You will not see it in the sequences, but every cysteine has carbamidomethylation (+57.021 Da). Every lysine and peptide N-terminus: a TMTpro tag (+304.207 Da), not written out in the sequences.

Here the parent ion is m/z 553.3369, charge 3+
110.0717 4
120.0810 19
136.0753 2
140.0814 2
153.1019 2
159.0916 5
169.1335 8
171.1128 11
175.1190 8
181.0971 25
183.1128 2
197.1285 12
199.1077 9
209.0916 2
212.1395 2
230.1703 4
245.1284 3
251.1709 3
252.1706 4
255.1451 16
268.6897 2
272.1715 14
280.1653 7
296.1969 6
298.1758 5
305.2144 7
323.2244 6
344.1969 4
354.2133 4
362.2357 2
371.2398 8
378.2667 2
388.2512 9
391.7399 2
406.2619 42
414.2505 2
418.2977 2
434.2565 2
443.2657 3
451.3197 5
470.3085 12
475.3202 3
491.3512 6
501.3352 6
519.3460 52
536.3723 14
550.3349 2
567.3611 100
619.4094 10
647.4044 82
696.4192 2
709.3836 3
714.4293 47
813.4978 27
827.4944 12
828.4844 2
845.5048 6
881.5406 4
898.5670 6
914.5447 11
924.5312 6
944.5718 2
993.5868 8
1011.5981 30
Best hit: TLQPTVFPVVPR (0.99)
Modifications: only the fixed ones
Molecular formula: C72[13C]7H129N17[15N]2O19
Share of listed intensity explained: 86%
Protein: Long-chain-fatty-acid--CoA ligase (ACSL1, A0A9F2QTX3)
Protein positions: 357-368
Neutral mass: 1656.989 Da
What each peak is: 120.0810 (imm. F), 169.1335 (int(PV-CO)), 171.1128 (int(PT-CO)), 175.1190 (y1), 181.0971 (int(PT-H2O)), 197.1285 (int(PV)), 199.1077 (int(PT)), 245.1284 (int(FP)), 255.1451 (y2-NH3), 272.1715 (y2), 280.1653 (int(PTV-H2O)), 296.1969 (int(PVV)), 298.1758 (int(PTV)), 305.2144 (whole tag), 344.1969 (int(VFP)), 354.2133 (y3-NH3), 371.2398 (y3), 378.2667 (a1), 406.2619 (b1), 443.2657 (int(VFPV)), 470.3085 (y4), 491.3512 (a2), 501.3352 (b2-H2O), 519.3460 (b2), 550.3349 (y5-NH3), 567.3611 (y5), 619.4094 (a3), 647.4044 (b3), 714.4293 (y6), 813.4978 (y7), 827.4944 (b5-H2O), 828.4844 (b5-NH3), 845.5048 (b5), 914.5447 (y8), 944.5718 (b6), 993.5868 (y9-H2O), 1011.5981 (y9)

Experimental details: The sample was prepared from Python bivittatus. Conditions of this sample: material: heart ventricle tissue; mixed: pooled feeding timepoints (TMT multiplex). Proteolysis was carried out with trypsin. Analysis was carried out on Q Exactive HF-X. Note that fragments of known charge are reported as if singly charged.